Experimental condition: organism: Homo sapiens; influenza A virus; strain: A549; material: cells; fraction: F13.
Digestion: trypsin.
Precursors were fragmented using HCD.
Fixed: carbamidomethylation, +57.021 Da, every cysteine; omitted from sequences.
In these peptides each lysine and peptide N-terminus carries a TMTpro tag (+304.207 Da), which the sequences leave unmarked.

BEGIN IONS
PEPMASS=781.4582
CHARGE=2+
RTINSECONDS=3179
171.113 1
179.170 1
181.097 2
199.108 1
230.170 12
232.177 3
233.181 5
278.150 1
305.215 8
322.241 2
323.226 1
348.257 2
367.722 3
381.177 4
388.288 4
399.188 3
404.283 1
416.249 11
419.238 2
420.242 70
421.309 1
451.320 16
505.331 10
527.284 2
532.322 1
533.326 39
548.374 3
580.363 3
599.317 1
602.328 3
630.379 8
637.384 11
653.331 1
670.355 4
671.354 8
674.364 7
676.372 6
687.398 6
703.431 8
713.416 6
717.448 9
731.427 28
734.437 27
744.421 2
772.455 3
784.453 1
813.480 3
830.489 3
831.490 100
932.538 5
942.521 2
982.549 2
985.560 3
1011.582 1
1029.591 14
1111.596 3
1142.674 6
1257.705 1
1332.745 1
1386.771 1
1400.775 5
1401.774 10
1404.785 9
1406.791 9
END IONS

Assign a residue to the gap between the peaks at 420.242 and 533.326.
With a residue mass of 113.084, leucine or isoleucine (L/I) matches the gap of 113.084.

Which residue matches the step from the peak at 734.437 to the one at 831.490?
A residue mass of 97.053, that of proline (P), matches the observed gap of 97.053.

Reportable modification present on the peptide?
Negative.

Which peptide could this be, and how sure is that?
DLPTPPGEK
ID confidence: 99%

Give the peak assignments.
171.113 [internal-PT-CO] | 181.097 [internal-PT-H2O] | 199.108 [internal-PT] | 305.215 [cleaved tag] | 367.722 [y4++] | 381.177 [internal-PPGE] | 416.249 [y5++] | 420.242 [b1] | 451.320 [y1] | 505.331 [a2] | 533.326 [b2] | 580.363 [y2] | 630.379 [b3] | 637.384 [y3] | 703.431 [a4] | 713.416 [b4-H2O] | 731.427 [b4] | 734.437 [y4] | 772.455 [p-H2O++] | 813.480 [y5-H2O] | 831.490 [y5] | 932.538 [y6] | 982.549 [b7] | 1011.582 [y7-H2O] | 1029.591 [y7] | 1111.596 [b8] | 1142.674 [y8]

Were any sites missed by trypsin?
The peptide contains none.